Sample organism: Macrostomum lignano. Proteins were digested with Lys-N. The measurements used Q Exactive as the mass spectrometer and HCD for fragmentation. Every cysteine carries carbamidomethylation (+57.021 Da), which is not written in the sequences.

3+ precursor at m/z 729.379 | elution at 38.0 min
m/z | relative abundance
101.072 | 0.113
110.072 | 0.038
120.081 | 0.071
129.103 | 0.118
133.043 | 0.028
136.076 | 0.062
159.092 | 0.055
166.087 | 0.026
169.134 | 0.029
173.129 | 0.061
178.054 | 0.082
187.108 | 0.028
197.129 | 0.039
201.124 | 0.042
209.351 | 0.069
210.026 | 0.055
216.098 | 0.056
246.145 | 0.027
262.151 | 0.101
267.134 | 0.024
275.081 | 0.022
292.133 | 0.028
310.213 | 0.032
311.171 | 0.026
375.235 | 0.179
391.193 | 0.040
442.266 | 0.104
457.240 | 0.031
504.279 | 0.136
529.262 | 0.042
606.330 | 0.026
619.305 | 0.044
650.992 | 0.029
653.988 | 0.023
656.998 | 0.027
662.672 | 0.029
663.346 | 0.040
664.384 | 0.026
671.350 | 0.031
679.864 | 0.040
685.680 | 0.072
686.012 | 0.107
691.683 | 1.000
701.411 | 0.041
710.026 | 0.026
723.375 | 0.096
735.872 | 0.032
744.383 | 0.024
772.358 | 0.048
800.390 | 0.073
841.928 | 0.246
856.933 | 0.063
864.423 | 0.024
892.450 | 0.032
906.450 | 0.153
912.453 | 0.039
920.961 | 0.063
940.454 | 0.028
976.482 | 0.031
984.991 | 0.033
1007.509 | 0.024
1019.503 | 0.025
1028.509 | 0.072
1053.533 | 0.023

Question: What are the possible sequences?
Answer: LSQQLEEARRNLEDESRL
Confidence: secure, 99%

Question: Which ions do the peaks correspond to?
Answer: 101.072: immonium Q, 173.129: a2, 201.124: b2, 311.171: b3-18, 375.235: y3, 457.240: b4, 504.279: y4, 606.330: b10^2, 619.305: y5, 662.672: y16^3, 663.346: b11^2, 671.350: y11-17^2, 679.864: y11^2, 691.683: y17^3, 723.375: prec-18^3, 735.872: y12-17^2, 744.383: y12^2, 800.390: y13-17^2, 841.928: b14^2, 856.933: y14-17^2, 906.450: b15^2, 920.961: y15-17^2, 984.991: y16-17^2, 1019.503: b17-17^2, 1028.509: y17-17^2